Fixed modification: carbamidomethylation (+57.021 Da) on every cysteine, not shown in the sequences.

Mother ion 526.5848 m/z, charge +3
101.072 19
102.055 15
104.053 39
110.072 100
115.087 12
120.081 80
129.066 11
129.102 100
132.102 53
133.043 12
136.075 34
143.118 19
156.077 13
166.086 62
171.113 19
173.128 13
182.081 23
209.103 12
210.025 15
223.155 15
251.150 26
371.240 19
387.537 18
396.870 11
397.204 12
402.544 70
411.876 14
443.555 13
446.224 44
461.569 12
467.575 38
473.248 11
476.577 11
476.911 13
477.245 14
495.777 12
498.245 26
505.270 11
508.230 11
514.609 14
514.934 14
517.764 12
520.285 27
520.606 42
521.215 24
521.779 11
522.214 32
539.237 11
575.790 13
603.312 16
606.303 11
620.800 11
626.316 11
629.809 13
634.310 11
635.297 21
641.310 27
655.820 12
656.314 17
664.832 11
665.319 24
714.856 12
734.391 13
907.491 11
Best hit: RLTPHEKQCMMF (0.99)
Modifications: only the fixed ones
Error: +0.8 ppm
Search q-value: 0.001
Organism: Homo sapiens
Precursor neutral mass: 1576.733 Da
Order not fixed by the main ion series: R1-T3, P4-E6, K7-Q8
Peak annotations: imm(Q) (101.07) | imm(E) (102.06) | imm(M) (104.05) | imm(H) (110.07) | imm(F) (120.08) | imm(C(cam)) (133.04) | y1 (166.09) | b3 (371.24) | b8++ (495.78) | b9++ (575.79) | b10++ (641.31) | b6 (734.39)

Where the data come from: The sample was taken from Homo sapiens. Recorded for this sample: material: prefrontal cortex, sarkosyl-insoluble filament extract; clinical group: FTLD-TDP type C; extract: sarkosyl-insoluble, chymotrypsin digest; fraction: 4. The sample was digested using chymotrypsin. Spectra were acquired by HCD fragmentation; the instrument was Q Exactive Plus.